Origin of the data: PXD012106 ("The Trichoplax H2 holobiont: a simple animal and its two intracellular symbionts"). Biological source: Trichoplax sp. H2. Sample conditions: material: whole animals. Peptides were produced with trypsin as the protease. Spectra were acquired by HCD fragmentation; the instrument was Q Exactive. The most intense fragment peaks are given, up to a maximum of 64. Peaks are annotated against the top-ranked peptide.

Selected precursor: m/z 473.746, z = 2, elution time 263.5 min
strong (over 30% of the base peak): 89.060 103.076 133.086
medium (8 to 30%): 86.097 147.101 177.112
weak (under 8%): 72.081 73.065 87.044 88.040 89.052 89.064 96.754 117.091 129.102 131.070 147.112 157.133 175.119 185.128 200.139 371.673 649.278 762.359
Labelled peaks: 86.097 imm. L/I; 157.133 a2; 185.128 b2; 649.278 y5; 762.359 y6; 175.119 y1
Top candidate: LALSEEER [highly likely, 90%]
PTMs: none
Molecular formula: C39H67N11O16
Calculated monoisotopic mass: 945.4767 Da
Share of listed intensity explained: 11%
Backbone bonds with an ion: 3 of 7
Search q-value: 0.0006
Protein match: Clathrin heavy chain (TRIADDRAFT_51044, B3SAN9)
Protein positions: 1615-1622
Residues whose order the peaks leave open: L1-A2, S4-E7